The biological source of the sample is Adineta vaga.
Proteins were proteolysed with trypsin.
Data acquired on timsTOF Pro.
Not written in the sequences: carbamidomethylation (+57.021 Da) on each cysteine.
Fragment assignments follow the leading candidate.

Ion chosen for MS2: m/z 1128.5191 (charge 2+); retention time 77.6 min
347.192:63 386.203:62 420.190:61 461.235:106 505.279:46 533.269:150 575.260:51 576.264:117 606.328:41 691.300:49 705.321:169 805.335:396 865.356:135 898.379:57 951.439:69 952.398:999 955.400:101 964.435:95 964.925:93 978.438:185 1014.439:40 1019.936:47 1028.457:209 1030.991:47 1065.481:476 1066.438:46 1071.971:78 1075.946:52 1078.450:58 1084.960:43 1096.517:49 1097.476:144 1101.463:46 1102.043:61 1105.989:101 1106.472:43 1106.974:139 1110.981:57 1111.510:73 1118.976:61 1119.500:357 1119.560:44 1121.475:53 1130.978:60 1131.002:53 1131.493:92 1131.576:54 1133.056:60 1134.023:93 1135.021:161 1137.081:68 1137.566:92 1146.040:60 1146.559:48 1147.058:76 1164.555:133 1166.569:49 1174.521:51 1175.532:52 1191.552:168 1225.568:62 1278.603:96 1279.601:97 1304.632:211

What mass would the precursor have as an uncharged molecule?
2255.024 Da; that is (m/z − 1.00728) times 2.

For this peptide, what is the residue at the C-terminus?
K (lysine).

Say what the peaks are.
347.19 is y3; 461.24 is y4; 576.26 is y5; 691.30 is y6; 805.34 is y7; 952.40 is y8; 1065.48 is y9; 1164.56 is y10; 1278.60 is y11; 964.44 is y17++; 1028.46 is y18++; 1071.97 is y19++; 386.20 is b4; 533.27 is b5; 705.32 is b7; 865.36 is b8; 978.44 is b9; 1191.55 is b11; 1304.63 is b12; 1146.56 is y10-H2O; 1019.94 is y18-NH3++; 1174.52 is b11-NH3; 505.28 is a5; 1119.50 is p-H2O++; 420.19 is internal-SQGF; 1175.53 is b11-NH3 iso1; 1279.60 is y11 iso1

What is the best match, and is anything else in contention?
ISQGFGDCLNVIFNDDNAEK (99%)

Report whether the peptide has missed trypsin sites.
It has none.

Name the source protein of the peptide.
DNA-directed RNA polymerase subunit (EDS130_LOCUS40686, A0A815QXZ0, Adineta ricciae), residues 1856 to 1875 (shared; other genes: 6).